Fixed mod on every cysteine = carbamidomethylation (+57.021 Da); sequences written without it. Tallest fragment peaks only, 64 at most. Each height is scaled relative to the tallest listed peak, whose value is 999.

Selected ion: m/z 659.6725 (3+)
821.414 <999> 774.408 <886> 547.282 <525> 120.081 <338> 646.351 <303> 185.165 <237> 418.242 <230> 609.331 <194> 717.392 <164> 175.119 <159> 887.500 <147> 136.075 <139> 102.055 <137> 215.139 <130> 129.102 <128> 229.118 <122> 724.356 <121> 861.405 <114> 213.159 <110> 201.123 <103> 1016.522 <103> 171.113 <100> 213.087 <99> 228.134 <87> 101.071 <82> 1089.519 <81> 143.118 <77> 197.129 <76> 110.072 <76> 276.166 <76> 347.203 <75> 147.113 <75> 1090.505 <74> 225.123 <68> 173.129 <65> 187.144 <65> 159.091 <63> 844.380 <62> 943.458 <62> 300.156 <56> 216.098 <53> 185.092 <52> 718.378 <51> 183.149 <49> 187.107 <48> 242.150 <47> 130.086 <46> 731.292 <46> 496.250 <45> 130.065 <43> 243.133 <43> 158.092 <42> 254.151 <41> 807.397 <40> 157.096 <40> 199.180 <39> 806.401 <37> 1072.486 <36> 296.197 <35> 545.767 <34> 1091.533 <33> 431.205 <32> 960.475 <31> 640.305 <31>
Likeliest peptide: LVSQDNFGVELGAVEAATR isolated at M+1 (secure, 98%)
PTMs: none
Calculated monoisotopic mass: 1975.0011 Da
Protein: Spectrin beta chain (sptbn2, A0AB32TRJ9)
Observed mass: 1975.996 Da (M+1 peak)
Order not fixed by the main ion series: L1-V2, S3-G8
Marked peaks:
- y1 +R, 175.119
- y2 +T, 276.166
- y3 +A, 347.203
- y4 +A, 418.242
- y5 +E, 547.282
- y6 +V, 646.351
- y7 +A, 717.392
- y8 +G, 774.408
- y9 +L, 887.500
- b2 +LV, 213.159
- b8, 861.405
- b9 +V, 960.475
- b10 +E, 1089.519
- y1-NH3, 158.092
- b8-NH3, 844.380
- b9-NH3, 943.458
- b10-NH3, 1072.486
- a2, 185.165
- internal GV-CO, 129.102
- internal LG-CO, 143.118
- internal GV, 157.096
- internal LG, 171.113
- internal VS, 187.107
- internal VE-CO, 201.123
- internal EL-CO, 215.139
- internal SQ, 216.098
- internal EL-H2O, 225.123
- internal GAV, 228.134
- internal VE, 229.118
- internal LGA, 242.150
- internal EL, 243.133
- internal ELG, 300.156
- Q immonium, 101.071
- E immonium, 102.055
- F immonium, 120.081

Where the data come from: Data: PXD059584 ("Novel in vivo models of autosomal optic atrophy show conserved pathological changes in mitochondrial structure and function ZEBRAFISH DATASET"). Sample from Danio rerio. Sample details: material: larval heads. The enzyme used for digestion was trypsin. Spectrometer: Q Exactive. Charge deconvolution was applied to those fragments whose charge was readable.